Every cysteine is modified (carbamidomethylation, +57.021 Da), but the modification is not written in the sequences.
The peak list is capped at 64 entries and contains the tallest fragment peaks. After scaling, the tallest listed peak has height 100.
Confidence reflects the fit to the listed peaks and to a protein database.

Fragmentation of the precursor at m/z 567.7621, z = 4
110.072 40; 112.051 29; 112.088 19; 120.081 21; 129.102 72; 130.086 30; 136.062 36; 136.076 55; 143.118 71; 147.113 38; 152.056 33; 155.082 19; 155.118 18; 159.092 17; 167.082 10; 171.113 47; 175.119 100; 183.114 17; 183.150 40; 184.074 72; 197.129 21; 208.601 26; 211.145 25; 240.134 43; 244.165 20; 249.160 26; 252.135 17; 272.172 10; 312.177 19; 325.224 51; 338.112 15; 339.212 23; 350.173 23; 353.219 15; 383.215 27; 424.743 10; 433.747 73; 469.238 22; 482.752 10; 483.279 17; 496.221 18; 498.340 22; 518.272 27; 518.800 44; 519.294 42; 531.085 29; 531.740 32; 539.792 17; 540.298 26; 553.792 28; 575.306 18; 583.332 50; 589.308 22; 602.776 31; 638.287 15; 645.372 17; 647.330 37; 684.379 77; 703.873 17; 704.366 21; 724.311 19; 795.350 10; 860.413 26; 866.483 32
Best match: RLS(+79.97)PDRDAAAAAPTASSNDSSK [90%]
Modifications: phosphorylation on S3
Precursor mass error: +0.6 ppm
Explained intensity: 19%
Backbone bonds with an ion: 6 of 21
Taxon: Neurospora crassa
Observed mass: 2267.019 Da
Order not fixed by the main ion series: R1-A8, A12-T14, S16-S21
What each peak is:
y1 147.113
y7 724.311
y8 795.350
b8 2+ 496.221
b9 2+ 531.740
b11 2+ 602.776
y1-H2O 129.102
y1-NH3 130.086
b3-H3PO4 339.212
b9-H3PO4 2+ 482.752
b10-H3PO4 2+ 518.272
b11-H3PO4 2+ 553.792
b12-H3PO4 2+ 589.308
imm R-NH3 112.088

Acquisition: Sampled organism(s): Neurospora crassa. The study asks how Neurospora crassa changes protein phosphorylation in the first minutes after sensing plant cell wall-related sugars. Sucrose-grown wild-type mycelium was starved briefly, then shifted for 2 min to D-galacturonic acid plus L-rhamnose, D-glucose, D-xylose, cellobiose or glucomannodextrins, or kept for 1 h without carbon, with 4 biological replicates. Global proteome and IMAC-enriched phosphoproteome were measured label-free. Protein digestion was performed with trypsin. Acquisition was done on Q Exactive.